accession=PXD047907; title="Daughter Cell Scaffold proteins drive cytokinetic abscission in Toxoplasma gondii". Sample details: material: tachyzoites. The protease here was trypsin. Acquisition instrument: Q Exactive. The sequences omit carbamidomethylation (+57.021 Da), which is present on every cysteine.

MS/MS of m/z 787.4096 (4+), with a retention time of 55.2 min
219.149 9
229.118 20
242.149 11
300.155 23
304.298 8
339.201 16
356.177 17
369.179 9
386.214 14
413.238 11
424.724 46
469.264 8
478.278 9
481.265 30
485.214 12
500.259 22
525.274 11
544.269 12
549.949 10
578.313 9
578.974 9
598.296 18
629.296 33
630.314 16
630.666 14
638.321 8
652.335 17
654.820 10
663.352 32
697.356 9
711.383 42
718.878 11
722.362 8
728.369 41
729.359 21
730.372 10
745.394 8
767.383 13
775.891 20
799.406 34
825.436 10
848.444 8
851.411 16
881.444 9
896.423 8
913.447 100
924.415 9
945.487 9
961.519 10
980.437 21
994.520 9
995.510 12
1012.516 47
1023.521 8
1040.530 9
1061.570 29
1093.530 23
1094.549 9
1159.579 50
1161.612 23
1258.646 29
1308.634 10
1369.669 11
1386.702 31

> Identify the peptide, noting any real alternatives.
HAFEIIHLMTDKNPIQVFVNAVENGGPR (0.99)

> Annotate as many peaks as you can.
| m/z | ion |
|---|---|
| 386.214 | y(4) |
| 500.259 | y(5) |
| 629.296 | y(6) |
| 728.369 | y(7) |
| 799.406 | y(8) |
| 913.447 | y(9) |
| 1012.516 | y(10) |
| 1159.579 | y(11) |
| 1258.646 | y(12) |
| 1386.702 | y(13) |
| 729.359 | y(20)+++ |
| 356.177 | b(3) |
| 485.214 | b(4) |
| 598.296 | b(5) |
| 711.383 | b(6) |
| 848.444 | b(7) |
| 424.724 | b(7)++ |
| 961.519 | b(8) |
| 481.265 | b(8)++ |
| 1308.634 | b(11) |
| 654.820 | b(11)++ |
| 718.878 | b(12)++ |
| 775.891 | b(13)++ |
| 549.949 | b(14)+++ |
| 994.520 | b(17)++ |
| 663.352 | b(17)+++ |
| 745.394 | b(19)+++ |
| 896.423 | y(9)-NH3 |
| 1369.669 | y(13)-NH3 |
| 767.383 | b(13)-NH3++ |
| 229.118 | VE internal |
| 242.149 | IQ internal |
| 300.155 | AVE internal |
| 339.201 | PIQ internal |

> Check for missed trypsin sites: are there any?
The number of missed sites is 1: after K12.

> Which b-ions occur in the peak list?
b3, b4, b5, b6, b7, b8, b11, b12, b13, b14, b17 and b19.

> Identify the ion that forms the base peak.
Identity of m/z 913.447: y(9) - the last 9 residues (NAVENGGPR), charge 1+.

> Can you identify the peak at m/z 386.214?
m/z 386.214 represents y(4), namely the last 4 residues (GGPR), charge 1+.